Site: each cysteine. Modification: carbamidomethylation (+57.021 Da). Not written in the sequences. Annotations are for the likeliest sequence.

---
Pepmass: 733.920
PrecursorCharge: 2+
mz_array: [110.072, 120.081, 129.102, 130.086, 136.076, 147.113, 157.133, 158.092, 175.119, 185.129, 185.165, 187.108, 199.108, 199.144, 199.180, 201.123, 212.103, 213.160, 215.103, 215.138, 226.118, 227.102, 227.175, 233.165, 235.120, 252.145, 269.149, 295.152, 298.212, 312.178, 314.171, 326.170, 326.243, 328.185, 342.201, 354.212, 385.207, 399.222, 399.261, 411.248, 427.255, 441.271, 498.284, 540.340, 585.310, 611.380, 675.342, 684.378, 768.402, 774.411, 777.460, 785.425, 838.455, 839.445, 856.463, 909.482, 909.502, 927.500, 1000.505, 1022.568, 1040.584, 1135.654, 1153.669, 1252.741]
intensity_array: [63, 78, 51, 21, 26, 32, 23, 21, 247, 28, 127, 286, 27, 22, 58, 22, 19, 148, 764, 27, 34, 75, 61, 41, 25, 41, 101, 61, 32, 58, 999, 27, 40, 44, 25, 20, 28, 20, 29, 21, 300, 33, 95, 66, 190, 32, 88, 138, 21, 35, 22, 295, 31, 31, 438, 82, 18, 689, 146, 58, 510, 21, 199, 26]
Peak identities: 175.12 y1 +R, 312.18 y2 +H, 411.25 y3 +V, 585.31 y5 +SS, 684.38 y6 +V, 785.43 y7 +T, 856.46 y8 +A, 927.50 y9 +A, 1040.58 y10 +L, 1153.67 y11 +I, 1252.74 y12 +V, 215.10 b2 +DV, 314.17 b3 +V, 427.26 b4 +I, 540.34 b5 +L, 611.38 b6 +A, 158.09 y1-NH3, 295.15 y2-NH3, 768.40 y7-NH3, 838.46 y8-H2O, 909.48 y9-H2O, 1022.57 y10-H2O, 1135.65 y11-H2O, 187.11 a2, 399.26 a4, 157.13 int. LA-CO, 185.13 int. LA, 185.17 int. VI-CO, 199.14 int. VV, 199.18 int. IL-CO, 201.12 int. TV, 213.16 int. VI, 227.18 int. IL, 298.21 int. ILA, 326.24 int. VIL, 110.07 imm H
Suggested sequence: DVVILAATVSSVHR, 65% / DVVLLAATVSSVHR, 30%
I/L variants: identical fragment masses.

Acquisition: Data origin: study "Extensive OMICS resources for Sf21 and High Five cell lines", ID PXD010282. Organisms in this study: Spodoptera frugiperda and Trichoplusia ni. Protease for the digest: trypsin. Note that fragments of known charge are reported as if singly charged.